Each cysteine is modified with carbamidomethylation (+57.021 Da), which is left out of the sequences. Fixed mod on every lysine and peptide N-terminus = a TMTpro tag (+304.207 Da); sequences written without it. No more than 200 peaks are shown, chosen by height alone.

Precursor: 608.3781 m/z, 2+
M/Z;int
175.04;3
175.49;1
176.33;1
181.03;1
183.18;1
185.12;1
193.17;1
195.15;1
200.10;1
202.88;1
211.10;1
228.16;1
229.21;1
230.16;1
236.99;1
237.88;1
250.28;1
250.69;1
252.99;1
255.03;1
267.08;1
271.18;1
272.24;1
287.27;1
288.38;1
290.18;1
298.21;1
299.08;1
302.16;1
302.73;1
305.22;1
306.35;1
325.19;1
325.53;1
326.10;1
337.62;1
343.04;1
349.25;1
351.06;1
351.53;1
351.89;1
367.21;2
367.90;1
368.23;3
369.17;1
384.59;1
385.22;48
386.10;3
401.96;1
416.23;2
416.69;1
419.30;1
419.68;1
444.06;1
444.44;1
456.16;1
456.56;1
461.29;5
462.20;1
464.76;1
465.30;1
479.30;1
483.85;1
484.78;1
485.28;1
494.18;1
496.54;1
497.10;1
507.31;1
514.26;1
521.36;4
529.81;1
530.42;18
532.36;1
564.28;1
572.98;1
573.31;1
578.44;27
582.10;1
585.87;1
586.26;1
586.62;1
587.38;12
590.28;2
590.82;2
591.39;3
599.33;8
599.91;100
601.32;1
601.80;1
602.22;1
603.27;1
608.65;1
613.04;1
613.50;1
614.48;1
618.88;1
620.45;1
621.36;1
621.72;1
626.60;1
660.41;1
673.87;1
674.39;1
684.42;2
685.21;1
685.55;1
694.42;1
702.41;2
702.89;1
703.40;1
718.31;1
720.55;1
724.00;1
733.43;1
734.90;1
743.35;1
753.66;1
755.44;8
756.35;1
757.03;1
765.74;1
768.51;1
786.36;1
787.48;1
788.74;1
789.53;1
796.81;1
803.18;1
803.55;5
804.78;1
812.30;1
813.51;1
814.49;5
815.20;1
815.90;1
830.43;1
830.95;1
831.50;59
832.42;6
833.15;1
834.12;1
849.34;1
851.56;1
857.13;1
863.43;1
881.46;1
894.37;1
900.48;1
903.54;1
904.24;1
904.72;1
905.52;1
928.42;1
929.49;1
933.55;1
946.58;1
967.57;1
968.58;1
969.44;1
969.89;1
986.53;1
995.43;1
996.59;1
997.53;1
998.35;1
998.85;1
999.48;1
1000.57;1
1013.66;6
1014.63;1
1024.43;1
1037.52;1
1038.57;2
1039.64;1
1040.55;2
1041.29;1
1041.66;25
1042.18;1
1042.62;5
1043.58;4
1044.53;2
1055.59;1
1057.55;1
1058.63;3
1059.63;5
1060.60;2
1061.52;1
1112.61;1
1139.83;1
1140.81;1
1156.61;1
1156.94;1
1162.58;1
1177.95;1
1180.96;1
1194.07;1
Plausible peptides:
- RAAVEPLR (99%)
Formula: C47[13C]7H95N15[15N]2O14
Calculated mass: 1214.7420 Da
Precursor error: -0.3 ppm
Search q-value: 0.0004
Order not fixed by the main ion series: A2-V4, P6-L7
Peak labels:
y(1): 175.04
y(3): 385.22
y(7): 755.44
b(1): 461.29
b(4): 702.41
b(5): 831.50
b(5)++: 416.23
b(7): 1041.66
b(7)++: 521.36
y(3)-NH3: 368.23
b(5)-NH3: 814.49
a(5): 803.55
a(7): 1013.66
prec-H2O++: 599.33
y(3)-NH3 iso1: 369.17
y(3) iso1: 386.10
b(1) iso1: 462.20
y(7) iso1: 756.35
b(5) iso1: 832.42

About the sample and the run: Species sampled: Streptomyces formicae. The sample: material: whole-cell biomass; medium: SFM agar; time: 5 days growth. Digestion of the proteins employed trypsin. Mass spectrometer: Orbitrap Eclipse. Fragmentation method: CID. Fragment tolerance: 0.5 m/z.